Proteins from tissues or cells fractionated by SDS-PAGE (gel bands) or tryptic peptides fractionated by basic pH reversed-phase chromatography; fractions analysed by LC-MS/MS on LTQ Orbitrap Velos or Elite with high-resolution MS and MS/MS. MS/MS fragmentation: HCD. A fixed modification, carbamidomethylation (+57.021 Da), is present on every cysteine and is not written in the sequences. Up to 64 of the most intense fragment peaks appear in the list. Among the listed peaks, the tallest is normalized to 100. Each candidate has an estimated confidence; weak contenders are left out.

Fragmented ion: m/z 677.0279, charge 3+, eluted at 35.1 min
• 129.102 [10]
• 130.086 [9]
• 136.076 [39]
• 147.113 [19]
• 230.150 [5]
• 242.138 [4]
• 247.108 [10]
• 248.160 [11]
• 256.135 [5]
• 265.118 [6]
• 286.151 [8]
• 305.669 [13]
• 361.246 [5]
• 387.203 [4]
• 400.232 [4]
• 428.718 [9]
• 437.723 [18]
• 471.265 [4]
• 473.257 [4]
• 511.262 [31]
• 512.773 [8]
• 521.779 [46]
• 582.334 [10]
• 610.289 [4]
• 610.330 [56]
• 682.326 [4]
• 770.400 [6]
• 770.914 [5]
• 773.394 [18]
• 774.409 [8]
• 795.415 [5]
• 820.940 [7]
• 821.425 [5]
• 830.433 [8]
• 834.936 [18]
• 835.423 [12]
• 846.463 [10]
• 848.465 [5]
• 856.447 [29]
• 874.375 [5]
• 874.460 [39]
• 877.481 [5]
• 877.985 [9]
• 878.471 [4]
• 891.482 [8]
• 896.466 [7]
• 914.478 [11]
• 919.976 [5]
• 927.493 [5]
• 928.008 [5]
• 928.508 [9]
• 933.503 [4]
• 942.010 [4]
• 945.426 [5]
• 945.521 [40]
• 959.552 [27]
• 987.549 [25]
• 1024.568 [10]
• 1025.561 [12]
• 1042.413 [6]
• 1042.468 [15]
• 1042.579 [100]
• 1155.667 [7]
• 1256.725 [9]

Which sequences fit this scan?
1. REPQVYTLPPSRDELTK, 99%

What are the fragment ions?
129.102 (y1-H2O) | 130.086 (y1-NH3) | 136.076 (Y immonium) | 147.113 (y1) | 230.150 (y2-H2O) | 247.108 (int. YT-H2O) | 248.160 (y2) | 256.135 (b4++) | 265.118 (int. YT) | 286.151 (b2) | 305.669 (b5++) | 361.246 (y3) | 387.203 (b6++) | 428.718 (b7-H2O++) | 437.723 (b7++) | 473.257 (y8++) | 511.262 (b4) | 512.773 (y9-H2O++) | 521.779 (y9++) | 582.334 (a5) | 610.330 (b5) | 770.400 (b13++) | 773.394 (b6) | 830.433 (y7-H2O) | 927.493 (y8-H2O)

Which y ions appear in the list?
y1, y2, y3, y8 and y9.